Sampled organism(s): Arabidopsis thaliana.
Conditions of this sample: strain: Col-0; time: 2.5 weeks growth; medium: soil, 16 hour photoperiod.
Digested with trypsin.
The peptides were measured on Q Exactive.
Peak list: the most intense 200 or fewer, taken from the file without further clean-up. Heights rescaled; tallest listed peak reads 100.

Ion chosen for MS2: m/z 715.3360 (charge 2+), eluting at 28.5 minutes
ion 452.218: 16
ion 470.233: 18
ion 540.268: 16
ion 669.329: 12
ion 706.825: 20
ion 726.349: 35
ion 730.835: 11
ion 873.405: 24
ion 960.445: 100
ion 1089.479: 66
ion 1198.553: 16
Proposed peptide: [-17.0265]-QTKESFGEYTTR
Confidence: 0.99
Elemental formula: C62H92N16O23; Residues whose order the peaks leave open: Q1-K3, Y9-R12
What each peak is: b4-H2O (452.218), b4 (470.233), y4 (540.268), y5 (669.329), p-NH3 2+ (706.825), y6 (726.349), y7 (873.405), y8 (960.445), y9 (1089.479)